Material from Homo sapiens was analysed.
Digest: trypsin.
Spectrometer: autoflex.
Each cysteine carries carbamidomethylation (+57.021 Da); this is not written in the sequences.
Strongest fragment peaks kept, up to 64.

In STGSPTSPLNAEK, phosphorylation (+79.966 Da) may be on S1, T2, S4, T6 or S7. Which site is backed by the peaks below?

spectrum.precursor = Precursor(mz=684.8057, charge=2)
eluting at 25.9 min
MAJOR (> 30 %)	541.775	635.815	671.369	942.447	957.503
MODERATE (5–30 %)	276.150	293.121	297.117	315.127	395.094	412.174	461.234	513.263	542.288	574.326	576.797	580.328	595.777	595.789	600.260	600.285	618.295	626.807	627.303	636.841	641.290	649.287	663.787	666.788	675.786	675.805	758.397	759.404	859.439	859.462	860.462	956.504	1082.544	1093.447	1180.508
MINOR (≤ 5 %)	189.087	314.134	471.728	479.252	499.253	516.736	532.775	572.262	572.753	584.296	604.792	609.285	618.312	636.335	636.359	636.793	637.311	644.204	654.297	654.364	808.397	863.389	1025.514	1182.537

b2 at 189.087 and y11 at 1180.508 can be matched with the modification on S4, but not with it on T2. The evidence from y8 at 859.462 and y9 at 956.504 fits S4 and not T6. A modification at S4 accounts for b2 at 189.087, y12++ at 641.290 and y11 at 1180.508, whereas one at S1 does not. The peptide is STGS[Phospho]PTSPLNAEK; the site is S4.

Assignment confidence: firm
Marked peaks: p-H3PO4++ (635.815); y6 (671.369); y11-H3PO4++ (541.775); y10-H3PO4++ (513.263); y9 (956.504); b7-H3PO4 (600.260); y4 (461.234); y7 (758.397); b4-H3PO4 (315.127); b11 (1093.447); y12++ (641.290); y11 (1180.508); y5 (574.326); p-H2O++ (675.805); y8 iso1 (860.462); y8 (859.462); b4-H2O (395.094); y11-H3PO4 (1082.544); y2 (276.150); b2 (189.087); y10-H3PO4 (1025.514)